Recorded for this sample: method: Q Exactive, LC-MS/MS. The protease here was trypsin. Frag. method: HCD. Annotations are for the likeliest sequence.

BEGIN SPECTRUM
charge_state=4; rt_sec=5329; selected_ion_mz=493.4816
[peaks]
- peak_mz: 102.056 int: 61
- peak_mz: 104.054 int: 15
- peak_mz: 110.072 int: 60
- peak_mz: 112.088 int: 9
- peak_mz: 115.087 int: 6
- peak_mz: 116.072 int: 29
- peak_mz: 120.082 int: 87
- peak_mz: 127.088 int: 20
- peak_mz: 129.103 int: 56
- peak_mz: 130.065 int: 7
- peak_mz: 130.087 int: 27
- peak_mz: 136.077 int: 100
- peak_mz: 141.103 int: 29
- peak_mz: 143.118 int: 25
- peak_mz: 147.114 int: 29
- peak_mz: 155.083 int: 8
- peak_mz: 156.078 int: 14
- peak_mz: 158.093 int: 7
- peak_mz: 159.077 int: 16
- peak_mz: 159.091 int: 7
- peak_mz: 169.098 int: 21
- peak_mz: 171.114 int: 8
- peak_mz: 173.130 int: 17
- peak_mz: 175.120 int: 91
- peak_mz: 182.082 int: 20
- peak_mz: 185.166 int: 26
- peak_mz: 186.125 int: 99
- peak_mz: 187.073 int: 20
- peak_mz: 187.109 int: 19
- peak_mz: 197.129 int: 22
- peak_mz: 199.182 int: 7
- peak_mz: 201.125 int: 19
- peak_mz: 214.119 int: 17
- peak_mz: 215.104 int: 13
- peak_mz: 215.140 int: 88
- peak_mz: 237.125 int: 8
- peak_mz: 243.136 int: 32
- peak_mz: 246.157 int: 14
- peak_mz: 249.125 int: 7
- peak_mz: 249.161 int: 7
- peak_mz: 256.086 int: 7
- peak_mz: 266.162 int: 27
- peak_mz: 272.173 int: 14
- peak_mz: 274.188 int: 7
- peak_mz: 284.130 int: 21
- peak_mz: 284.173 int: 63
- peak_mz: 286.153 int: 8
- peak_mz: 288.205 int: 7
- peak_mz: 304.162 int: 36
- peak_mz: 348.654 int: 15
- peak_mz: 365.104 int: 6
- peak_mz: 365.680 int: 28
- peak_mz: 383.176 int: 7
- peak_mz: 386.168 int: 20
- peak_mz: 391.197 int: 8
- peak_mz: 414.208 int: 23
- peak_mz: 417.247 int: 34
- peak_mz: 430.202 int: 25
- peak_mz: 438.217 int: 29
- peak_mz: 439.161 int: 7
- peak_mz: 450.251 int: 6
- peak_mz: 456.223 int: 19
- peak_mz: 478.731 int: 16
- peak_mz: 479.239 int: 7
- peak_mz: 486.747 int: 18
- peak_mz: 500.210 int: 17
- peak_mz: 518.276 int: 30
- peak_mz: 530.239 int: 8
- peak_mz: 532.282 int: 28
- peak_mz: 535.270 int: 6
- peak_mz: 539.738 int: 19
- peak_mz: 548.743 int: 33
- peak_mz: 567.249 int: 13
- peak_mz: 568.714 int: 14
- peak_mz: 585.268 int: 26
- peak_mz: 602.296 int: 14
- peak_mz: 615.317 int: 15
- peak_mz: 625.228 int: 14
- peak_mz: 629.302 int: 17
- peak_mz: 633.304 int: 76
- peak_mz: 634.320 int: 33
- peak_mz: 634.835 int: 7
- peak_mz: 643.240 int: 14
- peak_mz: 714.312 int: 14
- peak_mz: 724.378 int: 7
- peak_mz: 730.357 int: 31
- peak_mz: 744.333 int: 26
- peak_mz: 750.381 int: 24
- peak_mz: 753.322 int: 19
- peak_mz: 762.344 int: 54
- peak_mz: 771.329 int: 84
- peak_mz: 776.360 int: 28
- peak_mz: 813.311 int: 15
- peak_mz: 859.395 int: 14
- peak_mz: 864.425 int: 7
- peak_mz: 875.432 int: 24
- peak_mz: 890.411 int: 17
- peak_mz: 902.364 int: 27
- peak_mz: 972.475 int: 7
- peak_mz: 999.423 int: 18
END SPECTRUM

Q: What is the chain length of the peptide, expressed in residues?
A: Number of residues: 17.

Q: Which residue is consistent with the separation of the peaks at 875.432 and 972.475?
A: For a gap of 97.043, the match is proline (P), with residue mass 97.053.

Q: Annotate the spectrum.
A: 102.056 imm(E), 104.054 imm(M), 110.072 imm(H), 112.088 imm(R-NH3), 120.082 imm(F), 129.103 y1-H2O, 130.087 y1-NH3, 147.114 y1, 215.140 a2, 243.136 b2, 266.162 y2-H2O, 284.130 y5-H2O^2+, 284.173 y2, 348.654 y6-H2O^2+, 383.176 PPMG internal, 386.168 y7^2+, 438.217 b7^2+, 439.161 EGN(+0.98)H internal, 456.223 y4, 486.747 b8^2+, 500.210 y9^2+, 518.276 DFRV internal, 535.270 b9^2+, 539.738 y10-H2O^2+, 548.743 y10^2+, 567.249 y5-H2O, 585.268 y5, 629.302 b11^2+, 714.312 y6, 753.322 y7-H2O, 771.329 y7, 875.432 b7, 902.364 y8, 972.475 b8, 999.423 y9

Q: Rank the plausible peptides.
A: LEDFRVDPPMGEEGN(+0.98)HK, 99%

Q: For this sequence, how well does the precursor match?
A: Using the theoretical m/z of 493.4783, one obtains an error of +6.7 ppm.

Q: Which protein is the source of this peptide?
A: La-related protein 1 (LARP1, Q6PKG0), residues 1021 to 1037.